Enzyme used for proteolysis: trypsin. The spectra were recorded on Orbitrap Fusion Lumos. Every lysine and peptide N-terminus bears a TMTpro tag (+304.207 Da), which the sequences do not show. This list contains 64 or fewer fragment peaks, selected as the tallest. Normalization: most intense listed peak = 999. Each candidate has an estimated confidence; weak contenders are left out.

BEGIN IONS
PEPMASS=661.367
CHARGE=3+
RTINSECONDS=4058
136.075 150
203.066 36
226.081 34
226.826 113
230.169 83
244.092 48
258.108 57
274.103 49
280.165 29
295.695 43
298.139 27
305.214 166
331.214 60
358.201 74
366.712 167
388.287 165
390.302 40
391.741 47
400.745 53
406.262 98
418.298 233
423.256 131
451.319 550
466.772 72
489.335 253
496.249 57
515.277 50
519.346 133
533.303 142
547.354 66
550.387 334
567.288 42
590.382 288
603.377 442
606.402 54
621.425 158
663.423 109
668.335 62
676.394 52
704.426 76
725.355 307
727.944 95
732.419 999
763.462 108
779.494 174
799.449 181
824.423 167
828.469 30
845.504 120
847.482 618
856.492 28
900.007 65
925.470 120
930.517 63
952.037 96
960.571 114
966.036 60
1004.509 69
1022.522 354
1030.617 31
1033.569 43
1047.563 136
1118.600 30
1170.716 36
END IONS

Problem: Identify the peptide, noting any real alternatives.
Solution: TIAAADLPTVGTAGTYR, probability 0.99

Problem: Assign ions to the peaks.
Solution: [(136.08, "Y immonium"), (258.11, "int(AAD)"), (305.21, "whole tag"), (406.26, "b1"), (496.25, "y4"), (519.35, "b2"), (567.29, "y5"), (590.38, "b3"), (668.34, "y6"), (725.36, "y7"), (824.42, "y8"), (847.48, "b6"), (925.47, "y9"), (960.57, "b7"), (1004.51, "y10-H2O"), (1022.52, "y10")]

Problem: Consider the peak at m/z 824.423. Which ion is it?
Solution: Peak at m/z 824.423, assigned y8: the last 8 residues (VGTAGTYR), charge 1+.

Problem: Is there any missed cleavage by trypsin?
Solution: No missed sites.

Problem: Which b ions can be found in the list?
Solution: b1, b2, b3, b6 and b7.